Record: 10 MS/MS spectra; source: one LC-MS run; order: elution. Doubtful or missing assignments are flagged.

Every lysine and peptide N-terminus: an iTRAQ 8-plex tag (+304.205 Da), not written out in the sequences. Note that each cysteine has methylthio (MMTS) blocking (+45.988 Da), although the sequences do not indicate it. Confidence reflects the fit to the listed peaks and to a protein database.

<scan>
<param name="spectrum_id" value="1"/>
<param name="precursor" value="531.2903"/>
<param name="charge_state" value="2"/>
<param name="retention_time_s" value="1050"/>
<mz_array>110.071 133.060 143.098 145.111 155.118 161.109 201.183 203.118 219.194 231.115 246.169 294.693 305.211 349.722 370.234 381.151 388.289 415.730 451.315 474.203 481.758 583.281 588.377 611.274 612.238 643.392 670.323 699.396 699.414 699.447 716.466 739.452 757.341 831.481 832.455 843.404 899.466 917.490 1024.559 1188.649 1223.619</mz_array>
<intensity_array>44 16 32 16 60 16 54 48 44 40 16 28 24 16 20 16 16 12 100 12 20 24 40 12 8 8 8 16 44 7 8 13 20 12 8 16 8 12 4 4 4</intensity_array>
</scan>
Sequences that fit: no confident match

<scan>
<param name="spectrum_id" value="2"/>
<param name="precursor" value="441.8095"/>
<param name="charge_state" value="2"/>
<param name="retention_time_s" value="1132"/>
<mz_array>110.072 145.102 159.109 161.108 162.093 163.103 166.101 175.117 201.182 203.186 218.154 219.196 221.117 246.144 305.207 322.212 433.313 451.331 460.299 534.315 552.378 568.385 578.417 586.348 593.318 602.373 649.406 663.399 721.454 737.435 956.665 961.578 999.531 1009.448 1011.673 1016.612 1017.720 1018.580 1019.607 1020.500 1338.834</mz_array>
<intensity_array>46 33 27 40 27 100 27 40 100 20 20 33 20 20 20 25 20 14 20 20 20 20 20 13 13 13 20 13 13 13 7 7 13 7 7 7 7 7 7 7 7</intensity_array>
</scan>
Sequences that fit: none found

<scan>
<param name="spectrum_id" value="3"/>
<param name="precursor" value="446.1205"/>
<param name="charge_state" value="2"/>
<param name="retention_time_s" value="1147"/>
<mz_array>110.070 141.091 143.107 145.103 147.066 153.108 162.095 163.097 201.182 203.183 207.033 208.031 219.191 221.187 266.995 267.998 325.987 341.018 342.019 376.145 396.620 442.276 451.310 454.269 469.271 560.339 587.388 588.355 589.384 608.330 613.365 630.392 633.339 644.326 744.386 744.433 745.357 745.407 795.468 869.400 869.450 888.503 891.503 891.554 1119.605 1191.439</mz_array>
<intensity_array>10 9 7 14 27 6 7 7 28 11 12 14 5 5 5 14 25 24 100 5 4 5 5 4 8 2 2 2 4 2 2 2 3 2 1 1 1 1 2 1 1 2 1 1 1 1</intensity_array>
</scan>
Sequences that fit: unidentified

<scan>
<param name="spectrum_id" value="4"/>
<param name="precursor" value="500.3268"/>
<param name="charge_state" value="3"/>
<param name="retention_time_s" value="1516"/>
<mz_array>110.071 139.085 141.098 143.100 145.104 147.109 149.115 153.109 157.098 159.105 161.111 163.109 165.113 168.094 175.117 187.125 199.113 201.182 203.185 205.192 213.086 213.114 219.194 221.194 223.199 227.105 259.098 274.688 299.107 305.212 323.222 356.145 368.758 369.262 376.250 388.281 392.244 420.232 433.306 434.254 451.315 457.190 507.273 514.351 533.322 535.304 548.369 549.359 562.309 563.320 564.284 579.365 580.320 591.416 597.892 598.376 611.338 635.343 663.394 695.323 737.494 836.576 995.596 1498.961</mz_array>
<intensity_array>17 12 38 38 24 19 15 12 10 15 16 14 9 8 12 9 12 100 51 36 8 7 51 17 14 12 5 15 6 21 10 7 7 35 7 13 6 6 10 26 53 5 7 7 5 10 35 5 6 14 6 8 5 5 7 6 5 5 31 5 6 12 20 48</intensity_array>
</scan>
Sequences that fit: no confident match

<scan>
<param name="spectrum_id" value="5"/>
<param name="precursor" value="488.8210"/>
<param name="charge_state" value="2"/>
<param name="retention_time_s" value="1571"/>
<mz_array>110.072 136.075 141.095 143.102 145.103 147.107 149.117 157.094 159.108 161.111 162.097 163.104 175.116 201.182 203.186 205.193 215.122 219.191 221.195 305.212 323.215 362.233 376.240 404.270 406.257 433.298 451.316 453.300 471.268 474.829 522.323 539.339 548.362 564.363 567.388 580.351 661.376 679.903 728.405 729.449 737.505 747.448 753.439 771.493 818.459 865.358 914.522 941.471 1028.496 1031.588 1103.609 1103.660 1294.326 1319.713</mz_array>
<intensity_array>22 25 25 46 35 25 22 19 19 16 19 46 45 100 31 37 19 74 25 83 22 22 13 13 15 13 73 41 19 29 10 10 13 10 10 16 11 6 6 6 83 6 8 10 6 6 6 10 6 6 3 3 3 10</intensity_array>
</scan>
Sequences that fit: unknown

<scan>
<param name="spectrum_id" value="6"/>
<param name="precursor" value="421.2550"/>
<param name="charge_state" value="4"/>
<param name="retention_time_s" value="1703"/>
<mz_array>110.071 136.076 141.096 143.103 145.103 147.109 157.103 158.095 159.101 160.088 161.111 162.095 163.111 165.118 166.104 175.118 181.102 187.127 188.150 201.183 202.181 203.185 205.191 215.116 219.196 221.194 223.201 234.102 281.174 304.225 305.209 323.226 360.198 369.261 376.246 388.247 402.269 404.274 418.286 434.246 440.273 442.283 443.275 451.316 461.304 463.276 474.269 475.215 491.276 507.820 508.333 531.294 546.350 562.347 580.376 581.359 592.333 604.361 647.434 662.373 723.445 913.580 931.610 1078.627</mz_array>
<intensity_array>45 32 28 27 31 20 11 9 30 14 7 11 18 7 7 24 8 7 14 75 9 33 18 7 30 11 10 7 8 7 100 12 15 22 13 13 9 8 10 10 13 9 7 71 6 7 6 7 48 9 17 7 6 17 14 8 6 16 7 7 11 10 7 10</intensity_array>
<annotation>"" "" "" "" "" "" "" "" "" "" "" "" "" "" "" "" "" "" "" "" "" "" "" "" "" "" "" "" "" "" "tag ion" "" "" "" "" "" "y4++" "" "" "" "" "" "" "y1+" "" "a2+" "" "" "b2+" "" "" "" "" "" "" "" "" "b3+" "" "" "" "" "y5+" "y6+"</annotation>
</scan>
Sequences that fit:
1. DALM(ox)QPVRK (uncertain)

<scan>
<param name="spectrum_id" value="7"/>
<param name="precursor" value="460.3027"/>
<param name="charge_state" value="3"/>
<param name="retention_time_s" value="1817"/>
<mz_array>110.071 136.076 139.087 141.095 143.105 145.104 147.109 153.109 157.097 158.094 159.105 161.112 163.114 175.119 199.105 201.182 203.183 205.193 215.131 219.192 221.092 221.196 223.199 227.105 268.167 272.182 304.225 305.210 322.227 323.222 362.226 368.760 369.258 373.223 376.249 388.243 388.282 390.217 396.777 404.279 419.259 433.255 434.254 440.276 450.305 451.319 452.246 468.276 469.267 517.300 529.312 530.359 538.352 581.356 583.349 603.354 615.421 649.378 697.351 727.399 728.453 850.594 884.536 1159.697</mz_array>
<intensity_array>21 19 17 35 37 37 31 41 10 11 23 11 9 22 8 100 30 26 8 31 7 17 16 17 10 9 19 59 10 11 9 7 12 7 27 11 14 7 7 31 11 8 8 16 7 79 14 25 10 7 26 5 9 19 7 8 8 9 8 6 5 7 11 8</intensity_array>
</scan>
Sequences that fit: no reliable match

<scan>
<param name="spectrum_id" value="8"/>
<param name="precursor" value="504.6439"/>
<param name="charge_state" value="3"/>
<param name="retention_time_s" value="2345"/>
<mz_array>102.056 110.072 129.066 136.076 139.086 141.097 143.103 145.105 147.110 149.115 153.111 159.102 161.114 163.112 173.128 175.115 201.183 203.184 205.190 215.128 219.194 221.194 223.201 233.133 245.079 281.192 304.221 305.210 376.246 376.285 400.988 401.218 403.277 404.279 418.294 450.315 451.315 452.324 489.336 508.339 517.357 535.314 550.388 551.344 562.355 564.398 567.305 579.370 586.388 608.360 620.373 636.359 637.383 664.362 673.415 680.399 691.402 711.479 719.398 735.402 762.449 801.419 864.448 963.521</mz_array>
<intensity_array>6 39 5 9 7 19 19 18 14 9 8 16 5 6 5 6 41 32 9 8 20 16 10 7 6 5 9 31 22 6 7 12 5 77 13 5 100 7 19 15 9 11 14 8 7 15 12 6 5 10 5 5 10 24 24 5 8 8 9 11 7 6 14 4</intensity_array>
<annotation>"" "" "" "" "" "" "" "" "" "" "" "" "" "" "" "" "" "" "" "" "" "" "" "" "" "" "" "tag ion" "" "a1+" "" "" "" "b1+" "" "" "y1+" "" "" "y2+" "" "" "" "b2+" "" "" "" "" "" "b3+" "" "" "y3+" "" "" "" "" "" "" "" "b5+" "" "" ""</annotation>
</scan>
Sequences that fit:
1. VFGPGIEGK (favoured)

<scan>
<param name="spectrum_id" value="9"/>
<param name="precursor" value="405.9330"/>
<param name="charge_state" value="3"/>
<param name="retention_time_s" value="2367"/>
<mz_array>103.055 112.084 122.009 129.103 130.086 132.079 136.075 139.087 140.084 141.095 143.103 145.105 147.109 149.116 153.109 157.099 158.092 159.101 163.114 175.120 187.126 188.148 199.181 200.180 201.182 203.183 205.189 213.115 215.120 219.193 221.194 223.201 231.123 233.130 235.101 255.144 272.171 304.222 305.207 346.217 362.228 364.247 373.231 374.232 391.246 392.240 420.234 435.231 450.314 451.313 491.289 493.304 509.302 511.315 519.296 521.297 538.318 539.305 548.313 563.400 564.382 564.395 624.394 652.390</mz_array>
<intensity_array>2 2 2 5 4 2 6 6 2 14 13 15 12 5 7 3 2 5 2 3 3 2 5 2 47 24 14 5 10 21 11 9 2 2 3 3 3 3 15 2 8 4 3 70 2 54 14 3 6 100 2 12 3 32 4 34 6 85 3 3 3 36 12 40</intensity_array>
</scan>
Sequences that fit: not identified

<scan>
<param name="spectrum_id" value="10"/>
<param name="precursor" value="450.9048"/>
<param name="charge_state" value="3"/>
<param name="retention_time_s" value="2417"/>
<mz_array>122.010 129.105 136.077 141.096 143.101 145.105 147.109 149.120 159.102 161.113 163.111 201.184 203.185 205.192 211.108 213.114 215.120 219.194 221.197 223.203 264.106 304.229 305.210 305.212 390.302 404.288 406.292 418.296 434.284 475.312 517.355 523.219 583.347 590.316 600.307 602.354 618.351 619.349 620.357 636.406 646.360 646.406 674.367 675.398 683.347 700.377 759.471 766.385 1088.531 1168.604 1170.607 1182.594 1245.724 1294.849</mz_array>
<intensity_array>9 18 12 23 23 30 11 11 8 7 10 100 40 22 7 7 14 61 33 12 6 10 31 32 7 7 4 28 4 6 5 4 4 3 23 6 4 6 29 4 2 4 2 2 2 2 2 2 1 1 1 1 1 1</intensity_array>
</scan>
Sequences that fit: no peptide assigned

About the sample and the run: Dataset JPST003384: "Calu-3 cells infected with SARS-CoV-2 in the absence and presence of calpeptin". Origin (species): Homo sapiens. The study examines how the proteome of the human lung adenocarcinoma cell line Calu-3 changes on SARS-CoV-2 infection. Infection was done with and without calpeptin, a cysteine protease inhibitor that acts on the viral protease Mpro and on host cathepsin L and calpain. Each sample was fractionated, apparently by cation exchange, and the fractions were analysed by LC-MS/MS. Sample details: strain: Calu-3; material: cells. Protease used: trypsin. Spectra from TripleTOF 5600.